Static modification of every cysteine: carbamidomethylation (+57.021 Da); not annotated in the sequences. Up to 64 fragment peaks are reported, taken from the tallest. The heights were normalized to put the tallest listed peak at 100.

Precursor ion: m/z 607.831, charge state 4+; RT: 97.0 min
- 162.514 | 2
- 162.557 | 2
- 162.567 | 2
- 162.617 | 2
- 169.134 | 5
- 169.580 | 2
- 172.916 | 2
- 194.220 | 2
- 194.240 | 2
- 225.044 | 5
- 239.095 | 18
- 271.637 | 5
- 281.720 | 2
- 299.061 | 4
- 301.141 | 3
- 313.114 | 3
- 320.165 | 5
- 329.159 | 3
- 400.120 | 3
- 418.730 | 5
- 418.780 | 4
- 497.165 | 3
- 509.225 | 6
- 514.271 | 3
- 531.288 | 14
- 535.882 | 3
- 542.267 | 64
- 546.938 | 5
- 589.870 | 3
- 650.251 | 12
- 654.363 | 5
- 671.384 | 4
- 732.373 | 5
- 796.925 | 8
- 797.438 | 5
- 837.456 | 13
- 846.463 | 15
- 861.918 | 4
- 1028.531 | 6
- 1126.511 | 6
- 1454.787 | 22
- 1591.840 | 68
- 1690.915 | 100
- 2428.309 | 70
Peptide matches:
#1 RGDVNPVVHFFRSFVSSPRPK	good, 90%
Elemental formula: C111H170N34O28
Calculated monoisotopic mass: 2427.2924 Da
Matched intensity: 72%
Bonds covered: 8 of 20
Residues the ladder does not order: R1-D3, V4-N5, F11-V15, S16-K21
Identified fragments:
- 162.514 | 2 [?]
- 162.557 | 2 [?]
- 162.567 | 2 [?]
- 162.617 | 2 [?]
- 169.134 | 5 [?]
- 169.580 | 2 [?]
- 172.916 | 2 [?]
- 194.220 | 2 [?]
- 194.240 | 2 [?]
- 225.044 | 5 [?]
- 239.095 | 18 [?]
- 271.637 | 5 [b5++]
- 281.720 | 2 [?]
- 299.061 | 4 [?]
- 301.141 | 3 [?]
- 313.114 | 3 [?]
- 320.165 | 5 [b6++]
- 329.159 | 3 [b3]
- 400.120 | 3 [?]
- 418.730 | 5 [?]
- 418.780 | 4 [?]
- 497.165 | 3 [?]
- 509.225 | 6 [?]
- 514.271 | 3 [a5]
- 531.288 | 14 [y13+++]
- 535.882 | 3 [?]
- 542.267 | 64 [b5]
- 546.938 | 5 [?]
- 589.870 | 3 [?]
- 650.251 | 12 [?]
- 654.363 | 5 [y11++]
- 671.384 | 4 [y6]
- 732.373 | 5 [?]
- 796.925 | 8 [?]
- 797.438 | 5 [?]
- 837.456 | 13 [b8]
- 846.463 | 15 [?]
- 861.918 | 4 [?]
- 1028.531 | 6 [?]
- 1126.511 | 6 [?]
- 1454.787 | 22 [y12]
- 1591.840 | 68 [y13]
- 1690.915 | 100 [y14]
- 2428.309 | 70 [prec]

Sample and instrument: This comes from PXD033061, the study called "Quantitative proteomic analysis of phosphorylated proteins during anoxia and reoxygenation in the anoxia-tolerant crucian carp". This one is from Carassius carassius. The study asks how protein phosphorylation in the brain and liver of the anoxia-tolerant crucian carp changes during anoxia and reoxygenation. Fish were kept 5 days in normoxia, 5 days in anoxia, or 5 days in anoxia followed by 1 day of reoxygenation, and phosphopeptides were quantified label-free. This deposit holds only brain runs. Conditions of this sample: material: brain; extract: phosphopeptides (TiO2 enrichment). Cleavage enzyme: trypsin. Measured on Q Exactive.